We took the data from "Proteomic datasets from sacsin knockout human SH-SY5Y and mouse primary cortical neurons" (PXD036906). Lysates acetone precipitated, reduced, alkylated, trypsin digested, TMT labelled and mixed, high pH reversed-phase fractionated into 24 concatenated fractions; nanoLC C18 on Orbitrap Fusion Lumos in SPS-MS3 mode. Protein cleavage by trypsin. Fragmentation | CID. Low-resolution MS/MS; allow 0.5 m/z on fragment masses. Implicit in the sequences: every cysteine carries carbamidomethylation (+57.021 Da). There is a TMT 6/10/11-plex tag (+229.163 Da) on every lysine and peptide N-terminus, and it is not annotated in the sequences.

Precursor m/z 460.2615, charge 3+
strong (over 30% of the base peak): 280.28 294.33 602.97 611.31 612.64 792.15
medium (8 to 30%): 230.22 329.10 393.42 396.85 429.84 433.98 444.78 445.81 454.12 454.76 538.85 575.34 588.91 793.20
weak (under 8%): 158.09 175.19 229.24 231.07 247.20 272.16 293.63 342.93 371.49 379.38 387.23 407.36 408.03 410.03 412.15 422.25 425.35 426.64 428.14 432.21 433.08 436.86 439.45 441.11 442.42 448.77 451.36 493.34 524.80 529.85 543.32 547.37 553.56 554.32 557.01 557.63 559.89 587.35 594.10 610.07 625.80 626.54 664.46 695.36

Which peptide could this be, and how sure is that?
KPTMCQR
Confidence: probable
Alternatives: none close

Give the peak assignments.
175.19 → y1+
594.10 → y4+
695.36 → y5+
792.15 → y6+
396.85 → y6++
587.35 → b1+
294.33 → b1++
393.42 → b3++
538.85 → b5++
602.97 → b6++
454.12 → precursor-H2O+++
793.20 → y6+ M+1

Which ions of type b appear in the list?
b1, b3, b5 and b6.

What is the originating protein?
Protein disulfide isomerase Creld2 (Creld2, Q9CYA0), residues 25 to 31.

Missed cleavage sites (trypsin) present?
Zero missed sites.